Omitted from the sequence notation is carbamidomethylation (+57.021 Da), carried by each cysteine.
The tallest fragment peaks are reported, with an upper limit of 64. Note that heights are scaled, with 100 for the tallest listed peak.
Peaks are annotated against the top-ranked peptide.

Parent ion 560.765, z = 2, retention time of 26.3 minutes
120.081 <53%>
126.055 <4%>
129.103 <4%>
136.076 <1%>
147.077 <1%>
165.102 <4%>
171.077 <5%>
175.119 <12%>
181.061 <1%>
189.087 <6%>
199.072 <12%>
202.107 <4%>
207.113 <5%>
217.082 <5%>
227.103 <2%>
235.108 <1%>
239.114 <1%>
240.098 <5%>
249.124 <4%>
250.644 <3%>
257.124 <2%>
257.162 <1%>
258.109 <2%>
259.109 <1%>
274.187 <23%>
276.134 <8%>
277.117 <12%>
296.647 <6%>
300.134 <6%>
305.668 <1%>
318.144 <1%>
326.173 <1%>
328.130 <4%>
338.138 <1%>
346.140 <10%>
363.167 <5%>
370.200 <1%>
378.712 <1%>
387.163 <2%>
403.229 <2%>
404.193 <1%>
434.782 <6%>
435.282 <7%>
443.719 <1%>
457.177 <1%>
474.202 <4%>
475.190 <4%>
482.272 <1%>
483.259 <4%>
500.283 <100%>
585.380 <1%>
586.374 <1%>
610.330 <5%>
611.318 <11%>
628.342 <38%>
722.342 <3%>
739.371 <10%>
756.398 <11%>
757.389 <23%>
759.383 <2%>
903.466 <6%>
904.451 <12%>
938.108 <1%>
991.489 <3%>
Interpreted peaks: Imm-F 120.081, y_1 175.119, a_2 189.087, b_2-H2O 199.072, internal SF-CO 207.113, b_2 217.082, internal PE 227.103, internal SF 235.108, internal FQ[Deamidated]-CO 249.124, y_4 2+ 250.644, y_2-NH3 257.162, internal Q[Deamidated]Q 258.109, y_2 274.187, internal FQ[Deamidated] 277.117, y_5-H2O 2+ 305.668, internal PEV 326.173, b_3-H2O 346.140, y_3 403.229, y_4-H2O 482.272, y_4-NH3 483.259, y_4 500.283, y_5-H2O 610.330, y_5-NH3 611.318, y_5 628.342, y_6-H2O 739.371, y_6 757.389, y_7 904.451, y_8 991.489
Candidate: ESFQ[Deamidated]QPEVR [99%]
Mods: deamidation on Q4 | Chemical formula: C48H73N13O18 | Monoisotopic mass: 1119.5197 Da | Share of listed intensity explained: 75% | Cleavages seen: 8 of 8 | Protein match: NAD-capped RNA hydrolase NUDT12 (NUDT12, Q9BQG2) | Location: 167-175 | Species: Homo sapiens | Neutral mass: 1119.515 Da | Order not fixed by the main ion series: none

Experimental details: The origin of the sample is Homo sapiens. Protease for the digest: trypsin. The peptide ions were fragmented by HCD.